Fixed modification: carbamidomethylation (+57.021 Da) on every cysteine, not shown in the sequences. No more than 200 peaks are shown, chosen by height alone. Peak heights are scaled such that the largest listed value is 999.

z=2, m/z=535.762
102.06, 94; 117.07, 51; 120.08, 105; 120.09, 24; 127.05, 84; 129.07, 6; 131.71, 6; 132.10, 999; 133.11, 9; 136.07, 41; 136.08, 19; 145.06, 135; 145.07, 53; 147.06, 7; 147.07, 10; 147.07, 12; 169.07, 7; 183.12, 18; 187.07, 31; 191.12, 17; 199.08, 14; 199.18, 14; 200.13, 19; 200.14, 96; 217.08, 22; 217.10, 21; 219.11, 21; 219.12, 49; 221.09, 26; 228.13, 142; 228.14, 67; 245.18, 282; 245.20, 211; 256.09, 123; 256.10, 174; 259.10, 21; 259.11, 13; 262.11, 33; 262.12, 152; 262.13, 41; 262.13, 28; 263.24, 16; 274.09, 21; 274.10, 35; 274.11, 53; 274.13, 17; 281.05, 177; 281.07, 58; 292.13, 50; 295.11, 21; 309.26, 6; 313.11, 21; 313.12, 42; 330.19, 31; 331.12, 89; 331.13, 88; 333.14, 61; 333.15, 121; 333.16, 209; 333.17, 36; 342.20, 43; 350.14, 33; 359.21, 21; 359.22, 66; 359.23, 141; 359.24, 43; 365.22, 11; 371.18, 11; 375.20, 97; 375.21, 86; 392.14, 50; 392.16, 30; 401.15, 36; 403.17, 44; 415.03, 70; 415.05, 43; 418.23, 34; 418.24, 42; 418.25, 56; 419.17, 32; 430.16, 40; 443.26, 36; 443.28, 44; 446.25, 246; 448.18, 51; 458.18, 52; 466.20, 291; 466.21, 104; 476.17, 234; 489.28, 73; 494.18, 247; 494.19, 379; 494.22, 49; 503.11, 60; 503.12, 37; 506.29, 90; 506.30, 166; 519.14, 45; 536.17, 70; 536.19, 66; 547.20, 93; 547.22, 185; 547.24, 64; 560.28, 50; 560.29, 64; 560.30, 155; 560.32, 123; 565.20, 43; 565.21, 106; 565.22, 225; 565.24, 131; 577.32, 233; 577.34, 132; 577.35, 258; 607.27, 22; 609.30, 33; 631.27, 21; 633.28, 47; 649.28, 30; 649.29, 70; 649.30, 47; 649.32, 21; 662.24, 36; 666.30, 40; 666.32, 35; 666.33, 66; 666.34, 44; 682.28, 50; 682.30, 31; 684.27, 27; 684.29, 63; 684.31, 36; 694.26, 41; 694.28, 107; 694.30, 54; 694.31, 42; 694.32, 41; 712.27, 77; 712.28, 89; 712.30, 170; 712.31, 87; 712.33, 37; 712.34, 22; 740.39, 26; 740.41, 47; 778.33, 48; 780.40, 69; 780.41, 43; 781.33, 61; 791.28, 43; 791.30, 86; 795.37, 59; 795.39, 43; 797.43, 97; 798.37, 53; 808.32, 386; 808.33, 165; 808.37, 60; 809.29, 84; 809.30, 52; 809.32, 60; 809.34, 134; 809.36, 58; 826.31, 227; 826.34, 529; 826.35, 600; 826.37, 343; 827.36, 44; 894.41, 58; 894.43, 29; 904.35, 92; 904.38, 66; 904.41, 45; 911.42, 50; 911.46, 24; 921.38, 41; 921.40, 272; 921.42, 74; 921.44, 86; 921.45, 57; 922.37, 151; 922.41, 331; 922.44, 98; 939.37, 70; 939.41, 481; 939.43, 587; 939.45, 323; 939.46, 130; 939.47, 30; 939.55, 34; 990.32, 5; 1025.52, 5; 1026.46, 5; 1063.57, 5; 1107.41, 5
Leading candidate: GSEGYAFNLL, almost certain
Mods: none | Backbone bonds with an ion: 8 of 9 | Measured neutral mass: 1069.509 Da | Peptide ends: one end was not made by the enzyme
Explained peaks: 132.10 y1, 245.18 y2, 359.23 y3, 506.30 y4, 577.34 y5, 740.39 y6, 797.43 y7, 145.06 b2, 274.10 b3, 331.12 b4, 494.19 b5, 565.22 b6, 712.30 b7, 826.34 b8, 939.41 b9, 342.20 y3-NH3, 489.28 y4-NH3, 560.30 y5-NH3, 780.40 y7-NH3, 127.05 b2-H2O, 256.09 b3-H2O, 313.12 b4-H2O, 476.17 b5-H2O, 547.22 b6-H2O, 694.28 b7-H2O, 808.33 b8-H2O, 809.30 b8-NH3, 921.40 b9-H2O, 922.41 b9-NH3, 292.13 internal-GYA, 350.14 internal-EGY, 375.20 internal-FNL, 102.06 imm E, 120.08 imm F, 136.07 imm Y

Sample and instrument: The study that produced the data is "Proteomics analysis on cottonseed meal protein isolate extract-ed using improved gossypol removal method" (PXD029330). The biological material was derived from Gossypium hirsutum. Recorded for this sample: material: cottonseed meal protein isolate; treatment: gossypol removal (phosphoric acid in ethanol). The protein sample was treated with trypsin for digestion. Acquisition was done on TripleTOF 6600.